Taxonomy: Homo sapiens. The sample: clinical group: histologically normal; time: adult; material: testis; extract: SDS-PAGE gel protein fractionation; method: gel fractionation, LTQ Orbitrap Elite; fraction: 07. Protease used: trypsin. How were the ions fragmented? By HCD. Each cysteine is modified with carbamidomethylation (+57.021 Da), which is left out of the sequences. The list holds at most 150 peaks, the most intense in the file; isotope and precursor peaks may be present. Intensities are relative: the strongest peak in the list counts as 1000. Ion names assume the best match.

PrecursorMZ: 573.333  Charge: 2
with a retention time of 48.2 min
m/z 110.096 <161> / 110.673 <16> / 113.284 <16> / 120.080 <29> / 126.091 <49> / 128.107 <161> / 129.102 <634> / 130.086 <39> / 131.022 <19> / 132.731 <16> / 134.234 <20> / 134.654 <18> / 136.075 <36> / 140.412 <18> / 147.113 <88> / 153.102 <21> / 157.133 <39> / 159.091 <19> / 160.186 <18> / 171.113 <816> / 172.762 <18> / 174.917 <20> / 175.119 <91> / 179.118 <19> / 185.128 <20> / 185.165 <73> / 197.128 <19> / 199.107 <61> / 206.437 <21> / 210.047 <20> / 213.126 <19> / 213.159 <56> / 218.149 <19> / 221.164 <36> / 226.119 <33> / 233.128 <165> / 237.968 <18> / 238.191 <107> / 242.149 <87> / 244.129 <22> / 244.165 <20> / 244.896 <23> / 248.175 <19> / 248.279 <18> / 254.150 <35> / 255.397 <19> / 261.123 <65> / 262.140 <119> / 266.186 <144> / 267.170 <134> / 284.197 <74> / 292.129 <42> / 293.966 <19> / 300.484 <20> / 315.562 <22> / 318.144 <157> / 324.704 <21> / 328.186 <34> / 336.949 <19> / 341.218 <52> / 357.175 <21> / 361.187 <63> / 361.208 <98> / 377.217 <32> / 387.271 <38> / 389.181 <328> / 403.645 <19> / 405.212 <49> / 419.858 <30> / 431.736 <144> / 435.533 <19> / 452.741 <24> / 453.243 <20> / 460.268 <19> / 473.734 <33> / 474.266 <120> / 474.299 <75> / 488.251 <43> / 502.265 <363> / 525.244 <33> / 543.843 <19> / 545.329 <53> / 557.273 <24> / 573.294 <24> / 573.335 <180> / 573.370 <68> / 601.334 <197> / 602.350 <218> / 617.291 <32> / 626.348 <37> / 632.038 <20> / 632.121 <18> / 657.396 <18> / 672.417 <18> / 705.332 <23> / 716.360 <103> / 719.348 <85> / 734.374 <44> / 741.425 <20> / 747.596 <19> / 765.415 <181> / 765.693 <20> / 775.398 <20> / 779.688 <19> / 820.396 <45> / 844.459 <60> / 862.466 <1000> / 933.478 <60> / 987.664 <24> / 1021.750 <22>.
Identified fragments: [(147.113, "y1"), (262.140, "y2"), (361.208, "y3"), (545.329, "y5"), (602.350, "y6"), (765.415, "y7"), (862.466, "y8"), (431.736, "y8++"), (284.197, "b2"), (601.334, "b5"), (129.102, "y1-H2O"), (130.086, "y1-NH3"), (244.129, "y2-H2O"), (844.459, "y8-H2O"), (266.186, "b2-H2O"), (267.170, "b2-NH3"), (128.107, "a1"), (573.335, "precursor++"), (242.149, "GAL internal"), (292.129, "YGA internal"), (318.144, "PYG internal"), (328.186, "LVD internal"), (341.218, "GALV internal"), (389.181, "PYGA internal"), (405.212, "YGAL internal"), (502.265, "PYGAL internal"), (136.075, "immonium Y")]
Peptide: [Acetyl]-LKPYGALVDK
Match confidence: confident
Molecular formula: C54H88N12O15
Calculated monoisotopic mass: 1144.6492 Da
Intensity explained: 56%
Cleavages seen: 7 of 9
From protein: Collagen alpha-1(VI) chain (COL6A1, P12109)
Observed mass: 1144.651 Da